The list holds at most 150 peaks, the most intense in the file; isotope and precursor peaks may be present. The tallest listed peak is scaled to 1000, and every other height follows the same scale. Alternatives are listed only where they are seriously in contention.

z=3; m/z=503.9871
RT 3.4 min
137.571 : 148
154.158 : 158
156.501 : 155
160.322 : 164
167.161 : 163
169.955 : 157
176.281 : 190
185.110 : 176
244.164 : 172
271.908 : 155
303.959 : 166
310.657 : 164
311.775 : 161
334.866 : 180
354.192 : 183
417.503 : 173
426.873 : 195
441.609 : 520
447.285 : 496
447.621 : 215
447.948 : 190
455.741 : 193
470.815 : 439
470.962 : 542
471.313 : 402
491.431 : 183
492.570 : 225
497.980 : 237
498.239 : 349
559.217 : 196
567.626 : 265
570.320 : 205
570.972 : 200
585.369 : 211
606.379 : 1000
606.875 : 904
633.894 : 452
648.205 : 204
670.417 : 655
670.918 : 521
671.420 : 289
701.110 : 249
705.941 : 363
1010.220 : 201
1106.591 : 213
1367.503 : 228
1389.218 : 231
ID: VAKSAKKVKTPQPK (confidence 90%)
Elemental formula: C68H124N20O18
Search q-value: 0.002
Protein's organism: Homo sapiens
Annotated peaks: 244.164 = y2 | 570.320 = y5 | 606.379 = y11++ | 670.417 = y12++ | 447.285 = y12+++ | 705.941 = y13++ | 470.962 = y13+++ | 585.369 = b6 | 470.815 = b9++ | 633.894 = b12++ | 185.110 = b4-NH3++ | 497.980 = parent-H2O+++ | 447.621 = y12+++ M+1 | 471.313 = b9++ M+1 | 606.875 = y11++ M+1 | 670.918 = y12++ M+1 | 671.420 = y12++ M+2

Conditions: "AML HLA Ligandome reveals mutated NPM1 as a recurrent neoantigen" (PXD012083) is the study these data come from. This sample is of Homo sapiens origin. Conditions of this sample: material: peripheral blood mononuclear cells; clinical group: acute myeloid leukemia; extract: HLA-bound peptides (immunoprecipitation). Enzyme field: none; sample not digested. Fragmentation was done with CID.